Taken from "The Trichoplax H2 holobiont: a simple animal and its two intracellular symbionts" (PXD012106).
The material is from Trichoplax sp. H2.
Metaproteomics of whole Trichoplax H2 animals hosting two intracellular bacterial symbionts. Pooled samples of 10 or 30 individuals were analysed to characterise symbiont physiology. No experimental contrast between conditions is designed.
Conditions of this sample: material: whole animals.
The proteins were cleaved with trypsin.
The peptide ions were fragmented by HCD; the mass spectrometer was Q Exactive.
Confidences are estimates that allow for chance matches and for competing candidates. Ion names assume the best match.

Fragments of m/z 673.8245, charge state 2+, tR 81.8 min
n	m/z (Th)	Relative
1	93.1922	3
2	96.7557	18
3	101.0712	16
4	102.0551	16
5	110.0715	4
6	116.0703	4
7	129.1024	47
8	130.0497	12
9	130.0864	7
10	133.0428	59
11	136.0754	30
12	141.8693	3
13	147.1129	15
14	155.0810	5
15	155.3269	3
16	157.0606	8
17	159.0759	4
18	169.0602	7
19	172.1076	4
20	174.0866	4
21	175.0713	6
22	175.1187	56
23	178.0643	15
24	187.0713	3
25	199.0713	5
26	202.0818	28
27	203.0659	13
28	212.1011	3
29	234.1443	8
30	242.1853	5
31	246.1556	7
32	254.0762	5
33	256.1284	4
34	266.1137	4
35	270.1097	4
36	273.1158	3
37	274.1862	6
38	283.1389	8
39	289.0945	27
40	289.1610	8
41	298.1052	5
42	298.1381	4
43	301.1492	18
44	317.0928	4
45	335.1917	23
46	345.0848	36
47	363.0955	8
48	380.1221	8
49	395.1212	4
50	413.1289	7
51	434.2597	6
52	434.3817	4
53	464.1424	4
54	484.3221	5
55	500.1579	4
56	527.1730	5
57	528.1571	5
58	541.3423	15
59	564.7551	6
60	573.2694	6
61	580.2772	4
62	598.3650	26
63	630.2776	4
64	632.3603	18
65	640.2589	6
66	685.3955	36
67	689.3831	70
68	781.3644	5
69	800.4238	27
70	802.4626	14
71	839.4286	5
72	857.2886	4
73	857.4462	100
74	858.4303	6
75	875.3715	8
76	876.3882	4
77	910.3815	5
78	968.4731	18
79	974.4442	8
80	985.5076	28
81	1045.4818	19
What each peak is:
ion	m/z
y1 +K	147.1129
y2 +S	234.1443
y3 +T	335.1917
y4 +V	434.2597
y6 +PT	632.3603
y7 +G	689.3831
y8 +I	802.4626
b2 +EG	187.0713
y1-H2O	129.1024
y1-NH3	130.0864
b2-H2O	169.0602
b3-H2O	298.1052
b4-H2O	413.1289
b5-H2O	527.1730
b5-NH3	528.1571
b6-H2O	640.2589
a1	102.0551
a2	159.0759
internal GPT	256.1284
ID: EGEDNIGPTVTSK
Match confidence: confident
Modified residues: none; Molecular formula: C55H91N15O24; Theoretical neutral mass: 1345.6361 Da; Mass error: -1.3 ppm
Probable co-eluting peptide: DSC[Carbamidomethyl]QGDSGGPLVR, charge 2, m/z 674.30; its peaks: y1 175.1187, b2 203.0659, y2 274.1862, b3 363.0955, y4 484.3221, y5 541.3423, y6 598.3650, y7 685.3955, y8 800.4238, y9 857.4462, y10 985.5076